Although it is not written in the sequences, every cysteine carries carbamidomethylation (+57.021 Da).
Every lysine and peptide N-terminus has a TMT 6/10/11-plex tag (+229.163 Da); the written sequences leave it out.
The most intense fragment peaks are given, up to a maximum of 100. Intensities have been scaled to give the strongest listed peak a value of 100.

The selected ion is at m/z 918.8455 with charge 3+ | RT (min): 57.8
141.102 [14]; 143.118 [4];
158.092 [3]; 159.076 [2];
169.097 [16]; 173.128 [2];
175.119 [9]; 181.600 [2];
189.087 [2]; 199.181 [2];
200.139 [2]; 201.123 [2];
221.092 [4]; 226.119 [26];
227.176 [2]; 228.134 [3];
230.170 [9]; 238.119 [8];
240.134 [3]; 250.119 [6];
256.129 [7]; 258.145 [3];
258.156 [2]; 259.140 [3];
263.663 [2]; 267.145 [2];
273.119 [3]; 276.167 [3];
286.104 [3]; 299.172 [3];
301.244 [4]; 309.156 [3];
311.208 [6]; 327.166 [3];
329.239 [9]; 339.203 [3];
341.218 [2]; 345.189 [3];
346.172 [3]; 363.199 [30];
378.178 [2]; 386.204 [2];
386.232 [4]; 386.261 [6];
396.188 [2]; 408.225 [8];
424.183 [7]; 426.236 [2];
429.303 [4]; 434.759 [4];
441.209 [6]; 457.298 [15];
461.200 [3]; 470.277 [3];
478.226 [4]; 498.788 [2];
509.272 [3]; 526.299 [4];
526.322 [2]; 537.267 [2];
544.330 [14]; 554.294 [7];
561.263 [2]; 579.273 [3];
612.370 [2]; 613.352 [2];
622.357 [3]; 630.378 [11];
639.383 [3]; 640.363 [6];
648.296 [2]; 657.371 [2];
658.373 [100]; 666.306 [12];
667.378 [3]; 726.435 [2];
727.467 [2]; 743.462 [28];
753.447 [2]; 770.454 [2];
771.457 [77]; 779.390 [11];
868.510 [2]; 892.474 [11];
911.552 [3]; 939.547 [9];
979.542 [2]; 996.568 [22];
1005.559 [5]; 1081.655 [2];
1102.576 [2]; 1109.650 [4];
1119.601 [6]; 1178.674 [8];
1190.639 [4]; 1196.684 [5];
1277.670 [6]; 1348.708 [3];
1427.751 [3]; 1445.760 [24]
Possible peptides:
  VGASNLPAGISLPASANLLLSTDSTR, 0.99
Mods: only the fixed ones | Chemical formula: C116[13C]4H205N32[15N]O40 | Calculated mass: 2753.5126 Da | Precursor mass error: +0.7 ppm | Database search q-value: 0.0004 | Protein: Amino acid transporter heavy chain SLC3A2 (Slc3a2, Q794F9) | Protein's organism: Rattus norvegicus | Residues whose order the peaks leave open: none
Peak annotations: internal PA-CO at 141.10; y1-NH3 at 158.09; internal AS at 159.08; internal PA at 169.10; internal IS-CO at 173.13; y1 at 175.12; internal ST at 189.09; internal LL-CO at 199.18; internal NL-CO at 200.14; internal IS at 201.12; internal PAG at 226.12; internal LL at 227.18; internal NL at 228.13; tag ion at 230.17; internal PAS-H2O at 238.12; internal GIS-H2O at 240.13; internal PAS at 256.13; internal GIS at 258.15; y2-H2O at 258.16; y2-NH3 at 259.14; internal ASN at 273.12; y2 at 276.17; internal ANL at 299.17; a1 at 301.24; internal PASA at 327.17; b1 at 329.24; internal LPAG at 339.20; internal NLL at 341.22; y3-H2O at 345.19; y3-NH3 at 346.17; y3 at 363.20; internal ASNL at 386.20; b2 at 386.26; internal PAGIS at 426.24; a3 at 429.30; internal PASAN at 441.21; b3 at 457.30; y4-NH3 at 461.20; y4 at 478.23; b4-H2O at 526.32; b4 at 544.33; internal PASANL at 554.29; y5-H2O at 561.26; y5 at 579.27; a5 at 630.38; b5-H2O at 640.36; y6-H2O at 648.30; b5 at 658.37; y6 at 666.31; a6 at 743.46; b6-H2O at 753.45; b6 at 771.46; y7 at 779.39; b7 at 868.51; y8 at 892.47; a8 at 911.55; b8 at 939.55; b9-NH3 at 979.54; b9 at 996.57; y9 at 1005.56; a10 at 1081.66; y10-NH3 at 1102.58; b10 at 1109.65; y10 at 1119.60; b11-H2O at 1178.67; y11 at 1190.64; b11 at 1196.68; y12 at 1277.67; y13 at 1348.71; y14-H2O at 1427.75; y14 at 1445.76

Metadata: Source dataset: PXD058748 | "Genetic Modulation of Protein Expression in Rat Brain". The sample under study is from Rattus norvegicus. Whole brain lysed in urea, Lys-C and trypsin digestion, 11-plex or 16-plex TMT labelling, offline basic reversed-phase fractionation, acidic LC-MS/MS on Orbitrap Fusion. The sample: material: whole brain. The peptides come from proteins digested with trypsin. The instrument in this experiment was Orbitrap Fusion; ions were fragmented by HCD.